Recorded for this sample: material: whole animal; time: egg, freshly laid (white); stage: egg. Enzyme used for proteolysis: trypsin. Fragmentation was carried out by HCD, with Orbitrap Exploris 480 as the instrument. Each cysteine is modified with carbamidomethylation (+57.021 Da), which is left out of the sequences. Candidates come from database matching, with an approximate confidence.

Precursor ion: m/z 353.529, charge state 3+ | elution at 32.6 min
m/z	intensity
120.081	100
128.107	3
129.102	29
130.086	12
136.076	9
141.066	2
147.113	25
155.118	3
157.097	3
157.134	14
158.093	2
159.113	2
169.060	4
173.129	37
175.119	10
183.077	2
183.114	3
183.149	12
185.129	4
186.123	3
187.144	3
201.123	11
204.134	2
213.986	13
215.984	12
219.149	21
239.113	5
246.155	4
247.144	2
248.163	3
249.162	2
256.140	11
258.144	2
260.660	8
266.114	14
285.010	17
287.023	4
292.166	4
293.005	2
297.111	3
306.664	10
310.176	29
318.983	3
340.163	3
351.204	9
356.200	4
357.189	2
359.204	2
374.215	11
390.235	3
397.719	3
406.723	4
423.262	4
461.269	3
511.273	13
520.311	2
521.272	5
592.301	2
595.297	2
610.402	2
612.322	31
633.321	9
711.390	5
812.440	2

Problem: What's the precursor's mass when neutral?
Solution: M = (m/z − 1.00728) × 3 = 1057.565 Da.

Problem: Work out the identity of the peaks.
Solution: 120.081 is imm. F, 158.093 is y1-NH3+, 173.129 is internal-VT-CO, 175.119 is y1+, 183.114 is internal-VT-H2O, 201.123 is internal-VT, 219.149 is a2+, 239.113 is internal-TH, 246.155 is y2+, 247.144 is b2+, 256.140 is y4++, 306.664 is y5++, 356.200 is y6++, 357.189 is y3-NH3+, 374.215 is y3+, 397.719 is y7-H2O++, 406.723 is y7++, 511.273 is y4+, 595.297 is y5-NH3+, 612.322 is y5+, 711.390 is y6+, 812.440 is y7+

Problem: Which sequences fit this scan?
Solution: FVTVTHQAR (99%)

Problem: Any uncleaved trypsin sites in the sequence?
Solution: Zero.

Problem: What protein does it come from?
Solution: Hemolin (A0A8R2R804), residues 1448 to 1456 (other genes whose proteins hold it: 9).

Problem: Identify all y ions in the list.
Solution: y1, y2, y3, y4, y5, y6 and y7.